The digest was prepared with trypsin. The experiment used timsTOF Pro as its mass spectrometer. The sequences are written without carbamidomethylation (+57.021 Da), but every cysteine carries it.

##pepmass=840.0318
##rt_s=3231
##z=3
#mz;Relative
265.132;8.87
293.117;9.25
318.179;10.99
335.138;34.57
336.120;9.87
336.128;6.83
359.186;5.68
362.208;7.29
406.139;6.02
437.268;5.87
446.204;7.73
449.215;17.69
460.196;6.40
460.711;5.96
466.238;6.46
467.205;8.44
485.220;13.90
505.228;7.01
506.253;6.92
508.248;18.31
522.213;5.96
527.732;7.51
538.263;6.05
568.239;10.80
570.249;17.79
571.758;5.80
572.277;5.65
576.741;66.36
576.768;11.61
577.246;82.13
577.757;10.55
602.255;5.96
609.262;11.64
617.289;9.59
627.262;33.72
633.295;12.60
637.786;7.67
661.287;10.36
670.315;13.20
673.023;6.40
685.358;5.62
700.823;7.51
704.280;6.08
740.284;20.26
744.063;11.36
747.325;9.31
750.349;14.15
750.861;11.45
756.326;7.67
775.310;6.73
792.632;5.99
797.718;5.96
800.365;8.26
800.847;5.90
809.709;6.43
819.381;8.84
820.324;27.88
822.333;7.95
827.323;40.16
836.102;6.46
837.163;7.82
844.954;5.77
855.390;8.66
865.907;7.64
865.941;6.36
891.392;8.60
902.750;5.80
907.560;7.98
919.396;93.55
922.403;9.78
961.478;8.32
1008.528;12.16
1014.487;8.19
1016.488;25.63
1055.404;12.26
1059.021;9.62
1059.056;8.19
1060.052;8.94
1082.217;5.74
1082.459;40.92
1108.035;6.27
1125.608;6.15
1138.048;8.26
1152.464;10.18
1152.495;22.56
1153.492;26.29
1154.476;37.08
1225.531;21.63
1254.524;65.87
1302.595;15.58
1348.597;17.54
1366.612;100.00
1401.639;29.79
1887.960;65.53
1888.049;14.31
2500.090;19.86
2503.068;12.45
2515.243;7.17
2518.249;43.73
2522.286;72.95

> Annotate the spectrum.
318.179 [y3] | 449.215 [y4] | 740.284 [y6] | 827.323 [y7] | 1152.495 [y10] | 576.741 [y10++] | 633.295 [y11++] | 800.365 [y14++] | 485.220 [b4] | 820.324 [b7] | 919.396 [b8] | 460.196 [b8++] | 1082.459 [b9] | 570.249 [b10++] | 627.262 [b11++] | 1366.612 [b12] | 922.403 [y8-H2O] | 568.239 [y10-NH3++] | 467.205 [b4-H2O] | 756.326 [b7-CH4SO] | 1348.597 [b12-H2O] | 336.120 [int(N[Deamidated]GY)] | 577.246 [y10++ 13C] | 1153.492 [y10 13C]

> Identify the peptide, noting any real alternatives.
M[Oxidation]HSIN[Deamidated]GYVYGNLPDLSMCMGNK (high); MH[Oxidation]SIN[Deamidated]GYVYGNLPDLSMCMGNK (very low)

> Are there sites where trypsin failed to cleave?
Zero missed sites.

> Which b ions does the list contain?
b4, b7, b8, b9, b10, b11 and b12.

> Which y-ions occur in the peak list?
y3, y4, y6, y7, y10, y11 and y14.